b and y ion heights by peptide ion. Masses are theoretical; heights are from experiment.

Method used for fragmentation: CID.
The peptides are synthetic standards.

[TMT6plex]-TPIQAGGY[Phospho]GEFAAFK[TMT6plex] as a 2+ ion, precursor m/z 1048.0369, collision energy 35
1) 331.218; 100 "b1+"
2) 376.276; 130 "y1+"
3) 523.344; 190 "y2+"
4) 541.355; 120 "b3+"
5) 594.381; 140 "y3+"
6) 665.418; 80 "y4+"
7) 669.413; 180 "b4+"
8) 740.450; 170 "b5+"
9) 797.472; 50 "b6+"
10) 812.487; 160 "y5+"
11) 854.493; 30 "b7+"
12) 882.932; 190 "y14++"
13) 941.529; 30 "y6+"
14) 998.551; 1000 "y7+"
15) 1097.523; 40 "b8+"
16) 1154.544; 20 "b9+"
17) 1241.581; 20 "y8+"
18) 1283.587; 70 "b10+"
19) 1298.602; 80 "y9+"
20) 1355.623; 250 "y10+"
21) 1426.661; 210 "y11+"
22) 1430.656; 40 "b11+"
23) 1501.693; 50 "b12+"
24) 1554.719; 30 "y12+"
25) 1572.730; 80 "b13+"
26) 1667.803; 60 "y13+"
27) 1719.798; 80 "b14+"
28) 1764.856; 290 "y14+"

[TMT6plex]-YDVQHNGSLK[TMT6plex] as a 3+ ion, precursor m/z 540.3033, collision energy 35
1) 317.210; 20 "y4++"
2) 374.232; 20 "y5++"
3) 376.276; 520 "y1+"
4) 393.234; 20 "b1+"
5) 436.727; 490 "b5++"
6) 442.761; 430 "y6++"
7) 489.360; 530 "y2+"
8) 493.748; 720 "b6++"
9) 506.790; 90 "y7++"
10) 508.260; 850 "b2+"
11) 522.259; 530 "b7++"
12) 556.325; 520 "y8++"
13) 565.775; 210 "b8++"
14) 576.392; 260 "y3+"
15) 607.329; 190 "b3+"
16) 613.838; 200 "y9++"
17) 622.317; 90 "b9++"
18) 633.413; 890 "y4+"
19) 735.387; 1000 "b4+"
20) 747.456; 610 "y5+"
21) 872.446; 110 "b5+"
22) 884.515; 40 "y6+"

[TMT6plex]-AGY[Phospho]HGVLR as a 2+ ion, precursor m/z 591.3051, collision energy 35
1) 175.119; 360 "y1+"
2) 222.650; 560 "y4++"
3) 288.203; 510 "y2+"
4) 301.207; 290 "b1+"
5) 358.229; 200 "b2+"
6) 369.662; 60 "b4++"
7) 387.271; 170 "y3+"
8) 398.173; 460 "b5++"
9) 412.694; 50 "y6++"
10) 441.205; 90 "y7++"
11) 444.293; 550 "y4+"
12) 447.707; 950 "b6++"
13) 504.249; 900 "b7++"
14) 581.352; 210 "y5+"
15) 601.258; 140 "b3+"
16) 738.317; 400 "b4+"
17) 795.339; 230 "b5+"
18) 824.381; 90 "y6+"
19) 881.403; 640 "y7+"
20) 894.407; 790 "b6+"
21) 1007.491; 1000 "b7+"

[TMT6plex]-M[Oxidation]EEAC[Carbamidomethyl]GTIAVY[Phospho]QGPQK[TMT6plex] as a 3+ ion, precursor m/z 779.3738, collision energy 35
1) 301.197; 170 "y3++"
2) 329.708; 30 "y4++"
3) 376.276; 590 "y1+"
4) 377.206; 140 "b1+"
5) 393.737; 80 "y5++"
6) 504.334; 130 "y2+"
7) 506.248; 100 "b2+"
8) 515.252; 70 "y6++"
9) 564.786; 350 "y7++"
10) 600.305; 420 "y8++"
11) 601.387; 700 "y3+"
12) 635.291; 130 "b3+"
13) 658.409; 1000 "y4+"
14) 706.328; 260 "b4+"
15) 707.371; 310 "y10++"
16) 735.881; 510 "y11++"
17) 786.467; 130 "y5+"
18) 815.897; 30 "y12++"
19) 851.415; 70 "y13++"
20) 866.359; 940 "b5+"
21) 915.937; 200 "y14++"
22) 923.380; 260 "b6+"
23) 980.458; 250 "y15++"
24) 1024.428; 180 "b7+"
25) 1029.497; 310 "y6+"
26) 1128.565; 90 "y7+"
27) 1137.512; 410 "b8+"
28) 1199.602; 140 "y8+"
29) 1208.549; 260 "b9+"
30) 1307.617; 170 "b10+"
31) 1312.686; 20 "y9+"
32) 1470.755; 30 "y11+"
33) 1550.647; 30 "b11+"
34) 1678.706; 50 "b12+"
35) 1735.727; 30 "b13+"

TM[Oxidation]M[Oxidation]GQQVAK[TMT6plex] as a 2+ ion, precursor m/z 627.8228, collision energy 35
1) 249.090; 70 "b2+"
2) 337.724; 20 "y4++"
3) 376.276; 480 "y1+"
4) 396.126; 70 "b3+"
5) 401.753; 10 "y5++"
6) 447.313; 1000 "y2+"
7) 453.147; 40 "b4+"
8) 503.781; 300 "y7++"
9) 546.381; 400 "y3+"
10) 577.299; 160 "y8++"
11) 581.206; 180 "b5+"
12) 674.440; 280 "y4+"
13) 709.264; 140 "b6+"
14) 802.498; 40 "y5+"
15) 808.333; 280 "b7+"
16) 859.520; 120 "y6+"
17) 879.370; 160 "b8+"
18) 1006.555; 140 "y7+"